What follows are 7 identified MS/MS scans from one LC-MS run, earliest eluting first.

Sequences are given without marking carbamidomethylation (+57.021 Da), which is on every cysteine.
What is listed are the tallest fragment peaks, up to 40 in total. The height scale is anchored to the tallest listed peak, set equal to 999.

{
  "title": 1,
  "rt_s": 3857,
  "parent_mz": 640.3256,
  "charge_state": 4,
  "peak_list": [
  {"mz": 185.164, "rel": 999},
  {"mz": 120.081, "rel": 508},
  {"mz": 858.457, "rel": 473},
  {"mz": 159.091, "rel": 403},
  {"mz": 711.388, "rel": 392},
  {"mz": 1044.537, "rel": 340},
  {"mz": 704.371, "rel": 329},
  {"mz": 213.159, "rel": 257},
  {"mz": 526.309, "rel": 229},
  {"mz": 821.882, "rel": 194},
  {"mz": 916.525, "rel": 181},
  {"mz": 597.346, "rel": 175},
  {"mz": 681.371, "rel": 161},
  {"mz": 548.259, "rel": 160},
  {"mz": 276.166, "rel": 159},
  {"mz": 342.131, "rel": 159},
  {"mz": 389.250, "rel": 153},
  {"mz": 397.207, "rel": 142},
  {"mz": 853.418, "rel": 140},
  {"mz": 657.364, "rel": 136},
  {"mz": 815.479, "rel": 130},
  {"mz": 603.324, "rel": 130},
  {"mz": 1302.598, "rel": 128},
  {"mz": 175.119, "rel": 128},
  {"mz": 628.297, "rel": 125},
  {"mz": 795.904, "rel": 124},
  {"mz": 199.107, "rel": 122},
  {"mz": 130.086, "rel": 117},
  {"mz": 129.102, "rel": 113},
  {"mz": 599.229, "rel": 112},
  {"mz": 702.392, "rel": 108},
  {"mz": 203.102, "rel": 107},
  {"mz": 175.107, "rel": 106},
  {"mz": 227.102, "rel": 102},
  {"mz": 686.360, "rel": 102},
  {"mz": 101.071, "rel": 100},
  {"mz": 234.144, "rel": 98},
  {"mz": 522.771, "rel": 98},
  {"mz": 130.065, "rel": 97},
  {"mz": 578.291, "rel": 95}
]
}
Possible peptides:
1. VIADRFITPEDEQWFNAHLTR	0.99
Mods: none | Precursor mass error: +0.8 ppm | Share of listed intensity explained: 73%
Peak assignments: 101.071 = imm. Q; 120.081 = imm. F; 159.091 = imm. W; 175.119 = y1; 185.164 = a2; 199.107 = int(TP); 213.159 = b2; 227.102 = int(PE); 276.166 = y2; 342.131 = int(PED); 389.250 = y3; 522.771 = y8++; 526.309 = y4; 548.259 = y13+++; 578.291 = y9-NH3++; 597.346 = y5; 599.229 = int(PEDEQ); 702.392 = b6; 711.388 = y6; 815.479 = b7; 821.882 = y13++; 858.457 = y7; 916.525 = b8; 1044.537 = y8

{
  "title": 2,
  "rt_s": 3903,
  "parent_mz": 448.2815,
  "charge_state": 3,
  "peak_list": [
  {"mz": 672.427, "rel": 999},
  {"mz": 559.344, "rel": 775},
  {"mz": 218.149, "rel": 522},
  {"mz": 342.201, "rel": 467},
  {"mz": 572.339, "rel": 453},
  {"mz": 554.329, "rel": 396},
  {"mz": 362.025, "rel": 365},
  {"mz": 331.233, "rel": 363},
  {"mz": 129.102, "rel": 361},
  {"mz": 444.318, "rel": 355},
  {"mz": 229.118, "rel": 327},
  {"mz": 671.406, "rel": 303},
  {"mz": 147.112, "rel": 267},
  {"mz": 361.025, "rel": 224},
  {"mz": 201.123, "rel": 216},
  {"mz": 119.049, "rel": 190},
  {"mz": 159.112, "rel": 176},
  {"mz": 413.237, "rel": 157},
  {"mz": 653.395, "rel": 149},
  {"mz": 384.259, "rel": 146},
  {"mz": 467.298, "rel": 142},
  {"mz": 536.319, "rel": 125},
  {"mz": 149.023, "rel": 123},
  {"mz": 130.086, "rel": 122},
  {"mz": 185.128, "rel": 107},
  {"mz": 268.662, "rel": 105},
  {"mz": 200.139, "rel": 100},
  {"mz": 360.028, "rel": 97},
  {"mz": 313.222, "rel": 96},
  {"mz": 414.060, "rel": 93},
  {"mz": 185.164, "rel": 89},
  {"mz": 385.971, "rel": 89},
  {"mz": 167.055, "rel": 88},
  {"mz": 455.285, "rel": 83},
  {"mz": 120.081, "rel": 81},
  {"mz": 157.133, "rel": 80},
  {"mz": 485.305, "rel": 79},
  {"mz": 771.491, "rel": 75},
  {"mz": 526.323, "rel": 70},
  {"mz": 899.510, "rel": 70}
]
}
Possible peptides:
1. KALATSVLDILAK	0.99
Mods: none | Precursor mass error: -0.4 ppm | Share of listed intensity explained: 79%
Peak assignments: 129.102 = y1-H2O; 130.086 = y1-NH3; 147.112 = y1; 157.133 = int(AL-CO); 185.128 = int(AL); 200.139 = b2; 201.123 = y2-NH3; 218.149 = y2; 229.118 = int(LD); 313.222 = b3; 331.233 = y3; 342.201 = int(LDI); 384.259 = b4; 413.237 = int(DILA); 444.318 = y4; 455.285 = int(LDIL); 467.298 = b5-H2O; 485.305 = b5; 554.329 = b6-H2O; 559.344 = y5; 572.339 = b6; 653.395 = b7-H2O; 671.406 = b7; 672.427 = y6; 771.491 = y7; 899.510 = b9

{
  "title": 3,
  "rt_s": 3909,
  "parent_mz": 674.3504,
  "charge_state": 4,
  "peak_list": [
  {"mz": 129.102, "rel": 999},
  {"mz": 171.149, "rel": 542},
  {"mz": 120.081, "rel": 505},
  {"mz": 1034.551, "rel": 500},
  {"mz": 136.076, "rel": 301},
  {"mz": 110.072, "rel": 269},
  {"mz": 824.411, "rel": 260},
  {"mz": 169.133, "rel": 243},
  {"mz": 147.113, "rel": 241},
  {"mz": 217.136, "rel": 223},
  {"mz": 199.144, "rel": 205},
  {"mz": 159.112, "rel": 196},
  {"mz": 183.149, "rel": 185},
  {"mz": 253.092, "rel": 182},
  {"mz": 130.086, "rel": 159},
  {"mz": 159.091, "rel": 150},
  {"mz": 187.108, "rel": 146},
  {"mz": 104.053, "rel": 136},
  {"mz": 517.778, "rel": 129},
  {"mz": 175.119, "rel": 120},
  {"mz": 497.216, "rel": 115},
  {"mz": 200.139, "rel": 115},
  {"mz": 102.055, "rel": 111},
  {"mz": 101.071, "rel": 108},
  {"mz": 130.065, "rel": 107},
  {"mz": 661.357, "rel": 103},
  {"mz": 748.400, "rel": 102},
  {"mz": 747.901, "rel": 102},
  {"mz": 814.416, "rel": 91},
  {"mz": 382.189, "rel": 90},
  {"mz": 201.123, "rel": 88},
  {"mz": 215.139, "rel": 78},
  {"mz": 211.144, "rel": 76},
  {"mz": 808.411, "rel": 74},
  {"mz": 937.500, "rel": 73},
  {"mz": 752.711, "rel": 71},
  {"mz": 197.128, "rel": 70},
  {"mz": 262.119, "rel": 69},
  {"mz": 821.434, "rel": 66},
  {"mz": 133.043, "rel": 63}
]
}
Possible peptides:
1. LMHDWKELFFNAKPIYEQASVK	0.90
Mods: none | Precursor mass error: +1.8 ppm | Share of listed intensity explained: 77%
Peak assignments: 101.071 = imm. Q; 102.055 = imm. E; 104.053 = imm. M; 110.072 = imm. H; 120.081 = imm. F; 129.102 = y1-H2O; 130.086 = y1-NH3; 136.076 = imm. Y; 147.113 = y1; 159.091 = imm. W; 159.112 = int(SV-CO); 183.149 = int(PI-CO); 187.108 = int(SV); 200.139 = int(AK); 211.144 = int(PI); 217.136 = a2; 253.092 = int(HD); 262.119 = int(FN); 382.189 = b3; 497.216 = b4; 517.778 = y9++; 661.357 = y6; 747.901 = y13++; 748.400 = y13++ M+1; 821.434 = y14++; 824.411 = y7; 937.500 = y8; 1034.551 = y9

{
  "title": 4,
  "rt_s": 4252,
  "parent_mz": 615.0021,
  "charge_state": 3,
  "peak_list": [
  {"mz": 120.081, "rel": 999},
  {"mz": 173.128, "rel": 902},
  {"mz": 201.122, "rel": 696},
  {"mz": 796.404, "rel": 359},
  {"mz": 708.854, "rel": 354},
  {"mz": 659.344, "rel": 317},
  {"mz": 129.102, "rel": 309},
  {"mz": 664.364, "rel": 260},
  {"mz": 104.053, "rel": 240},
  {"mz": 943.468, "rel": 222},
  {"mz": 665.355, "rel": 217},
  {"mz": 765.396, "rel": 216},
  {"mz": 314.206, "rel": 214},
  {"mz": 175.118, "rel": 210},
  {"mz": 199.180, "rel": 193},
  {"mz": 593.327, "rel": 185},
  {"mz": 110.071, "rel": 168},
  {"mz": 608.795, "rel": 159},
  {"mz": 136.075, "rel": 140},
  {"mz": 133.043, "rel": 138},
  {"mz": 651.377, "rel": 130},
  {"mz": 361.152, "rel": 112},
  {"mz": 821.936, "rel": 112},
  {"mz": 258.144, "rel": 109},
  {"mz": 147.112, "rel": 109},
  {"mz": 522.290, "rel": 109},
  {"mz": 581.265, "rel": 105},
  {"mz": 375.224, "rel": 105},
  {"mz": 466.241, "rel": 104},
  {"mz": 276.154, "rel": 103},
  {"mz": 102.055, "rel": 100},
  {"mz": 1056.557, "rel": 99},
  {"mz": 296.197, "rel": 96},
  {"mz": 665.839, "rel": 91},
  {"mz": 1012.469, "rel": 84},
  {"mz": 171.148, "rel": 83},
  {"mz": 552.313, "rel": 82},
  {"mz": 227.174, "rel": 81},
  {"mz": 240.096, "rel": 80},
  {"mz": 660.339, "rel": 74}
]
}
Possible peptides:
1. SLLLSLCLFHGNALER	0.99
Mods: only the fixed ones | Precursor mass error: +1.2 ppm | Share of listed intensity explained: 68%
Peak assignments: 102.055 = imm. E; 110.071 = imm. H; 120.081 = imm. F; 133.043 = imm. C(cam); 173.128 = a2; 175.118 = y1; 199.180 = int(LL-CO); 201.122 = b2; 227.174 = int(LL); 296.197 = b3-H2O; 314.206 = b3; 361.152 = int(SLC); 608.795 = y10++; 659.344 = y6; 708.854 = y12++; 765.396 = y13++; 796.404 = y7; 821.936 = y14++; 943.468 = y8; 1056.557 = y9

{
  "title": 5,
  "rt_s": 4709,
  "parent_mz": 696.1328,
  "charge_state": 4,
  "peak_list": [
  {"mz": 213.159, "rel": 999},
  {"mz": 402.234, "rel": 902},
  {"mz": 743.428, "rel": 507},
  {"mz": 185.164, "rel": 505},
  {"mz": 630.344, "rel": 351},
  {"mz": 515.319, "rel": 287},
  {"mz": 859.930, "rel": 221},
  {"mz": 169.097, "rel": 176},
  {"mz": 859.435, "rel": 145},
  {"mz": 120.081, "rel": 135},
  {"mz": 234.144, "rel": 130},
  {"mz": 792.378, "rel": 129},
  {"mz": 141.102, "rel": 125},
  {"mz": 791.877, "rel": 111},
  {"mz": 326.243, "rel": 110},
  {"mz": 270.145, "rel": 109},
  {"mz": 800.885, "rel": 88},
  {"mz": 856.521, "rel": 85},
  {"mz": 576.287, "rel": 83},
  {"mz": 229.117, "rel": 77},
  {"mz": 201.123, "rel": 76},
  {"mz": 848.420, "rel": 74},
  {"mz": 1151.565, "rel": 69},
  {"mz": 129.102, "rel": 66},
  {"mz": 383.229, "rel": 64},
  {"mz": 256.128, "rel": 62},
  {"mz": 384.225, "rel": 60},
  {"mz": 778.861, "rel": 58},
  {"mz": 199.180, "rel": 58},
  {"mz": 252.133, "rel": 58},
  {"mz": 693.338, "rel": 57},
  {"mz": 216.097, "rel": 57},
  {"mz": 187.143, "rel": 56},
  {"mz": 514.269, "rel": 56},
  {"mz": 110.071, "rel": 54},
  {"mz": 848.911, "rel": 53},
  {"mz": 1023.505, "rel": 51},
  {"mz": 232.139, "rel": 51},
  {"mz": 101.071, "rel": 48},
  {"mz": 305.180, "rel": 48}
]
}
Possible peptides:
1. VLLPATLMLCHVQFSNTLLDIPASK	0.90
Mods: only the fixed ones | Precursor mass error: +1.9 ppm | Share of listed intensity explained: 78%
Peak assignments: 101.071 = imm. Q; 110.071 = imm. H; 120.081 = imm. F; 129.102 = y1-H2O; 141.102 = int(PA-CO); 169.097 = int(PA); 185.164 = a2; 201.123 = int(LD-CO); 213.159 = b2; 216.097 = int(NT); 229.117 = int(LD); 234.144 = y2; 252.133 = int(PAT-H2O); 256.128 = int(PAS); 270.145 = int(PAT); 305.180 = y3; 326.243 = b3; 383.229 = int(LPAT); 384.225 = y4-H2O; 402.234 = y4; 514.269 = int(PATLM); 515.319 = y5; 630.344 = y6; 743.428 = y7

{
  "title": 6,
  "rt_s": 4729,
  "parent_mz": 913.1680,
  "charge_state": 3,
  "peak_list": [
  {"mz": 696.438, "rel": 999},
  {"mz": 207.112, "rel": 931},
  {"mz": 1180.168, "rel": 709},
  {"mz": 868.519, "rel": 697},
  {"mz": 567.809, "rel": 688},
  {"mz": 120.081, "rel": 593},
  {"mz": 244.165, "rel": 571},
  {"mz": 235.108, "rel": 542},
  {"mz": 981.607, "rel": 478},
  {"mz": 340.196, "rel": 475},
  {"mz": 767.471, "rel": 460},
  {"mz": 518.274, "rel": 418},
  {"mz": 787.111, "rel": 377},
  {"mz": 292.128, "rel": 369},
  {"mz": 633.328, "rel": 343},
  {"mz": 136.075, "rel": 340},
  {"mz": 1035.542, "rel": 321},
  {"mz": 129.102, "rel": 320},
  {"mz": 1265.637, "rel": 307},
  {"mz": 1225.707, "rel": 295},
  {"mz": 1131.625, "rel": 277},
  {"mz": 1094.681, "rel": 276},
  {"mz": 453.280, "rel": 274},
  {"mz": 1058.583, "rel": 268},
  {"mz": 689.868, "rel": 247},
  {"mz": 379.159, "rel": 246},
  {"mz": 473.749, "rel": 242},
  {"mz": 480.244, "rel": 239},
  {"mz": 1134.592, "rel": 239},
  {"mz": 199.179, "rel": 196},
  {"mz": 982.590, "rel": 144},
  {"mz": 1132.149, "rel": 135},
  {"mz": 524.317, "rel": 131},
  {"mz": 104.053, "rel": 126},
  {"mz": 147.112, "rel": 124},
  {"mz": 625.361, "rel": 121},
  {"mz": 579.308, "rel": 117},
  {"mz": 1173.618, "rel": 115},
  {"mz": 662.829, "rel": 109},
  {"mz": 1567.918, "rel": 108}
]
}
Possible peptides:
1. SFGSPPDAVVNVTAAVMILTAPGGKIPK	0.90
Mods: none | Precursor mass error: -2.3 ppm | Share of listed intensity explained: 62%
Peak assignments: 104.053 = imm. M; 120.081 = imm. F; 129.102 = y1-H2O; 147.112 = y1; 207.112 = a2; 235.108 = b2; 244.165 = y2; 292.128 = b3; 340.196 = int(PGGK); 379.159 = b4; 453.280 = int(PGGKI); 480.244 = int(PPDAV); 579.308 = int(PPDAVV); 696.438 = y7; 767.471 = y8; 868.519 = y9; 981.607 = y10; 1094.681 = y11; 1180.168 = y24++; 1567.918 = y16

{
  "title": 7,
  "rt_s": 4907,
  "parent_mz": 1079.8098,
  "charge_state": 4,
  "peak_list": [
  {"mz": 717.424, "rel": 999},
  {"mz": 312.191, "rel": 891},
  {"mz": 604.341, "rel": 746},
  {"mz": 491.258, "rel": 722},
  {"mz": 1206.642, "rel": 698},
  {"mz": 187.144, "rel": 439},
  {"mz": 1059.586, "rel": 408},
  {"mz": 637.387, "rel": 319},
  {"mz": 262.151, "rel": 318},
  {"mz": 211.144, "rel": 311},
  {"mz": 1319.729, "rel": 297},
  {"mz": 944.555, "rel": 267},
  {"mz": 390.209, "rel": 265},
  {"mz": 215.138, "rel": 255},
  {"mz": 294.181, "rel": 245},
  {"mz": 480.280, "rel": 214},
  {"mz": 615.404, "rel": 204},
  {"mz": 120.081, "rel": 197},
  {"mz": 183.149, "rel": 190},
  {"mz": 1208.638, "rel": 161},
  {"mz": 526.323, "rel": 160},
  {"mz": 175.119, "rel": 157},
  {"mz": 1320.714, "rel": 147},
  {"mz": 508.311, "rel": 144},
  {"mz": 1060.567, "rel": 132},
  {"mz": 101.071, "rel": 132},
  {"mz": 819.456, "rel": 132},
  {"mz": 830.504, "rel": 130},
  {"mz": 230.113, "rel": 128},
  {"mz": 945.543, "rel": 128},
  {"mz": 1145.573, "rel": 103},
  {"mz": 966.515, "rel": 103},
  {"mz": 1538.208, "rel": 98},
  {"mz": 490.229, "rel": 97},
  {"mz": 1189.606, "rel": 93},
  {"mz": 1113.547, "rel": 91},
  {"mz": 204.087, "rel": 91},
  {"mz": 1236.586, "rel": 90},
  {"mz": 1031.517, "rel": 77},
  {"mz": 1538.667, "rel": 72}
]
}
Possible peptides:
1. TLPLTPAPEIFGMNANADITKDQSETQLLFDNILLTQSR	0.90
Mods: none | Precursor mass error: +1.3 ppm | Share of listed intensity explained: 80%
Peak assignments: 101.071 = imm. Q; 120.081 = imm. F; 175.119 = y1; 183.149 = int(LP-CO); 187.144 = a2; 211.144 = int(LP); 215.138 = b2; 230.113 = int(TQ); 262.151 = y2; 294.181 = b3-H2O; 312.191 = b3; 390.209 = y3; 480.280 = int(PLTPA); 490.229 = int(LFDN); 491.258 = y4; 508.311 = b5-H2O; 526.323 = b5; 604.341 = y5; 717.424 = y6; 830.504 = y7; 944.555 = y8; 1059.586 = y9; 1206.642 = y10; 1319.729 = y11

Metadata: Species sampled: Homo sapiens. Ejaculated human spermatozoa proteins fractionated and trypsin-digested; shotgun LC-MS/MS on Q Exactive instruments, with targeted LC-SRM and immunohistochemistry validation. Digest: trypsin. The technique used to fragment the peptides was HCD.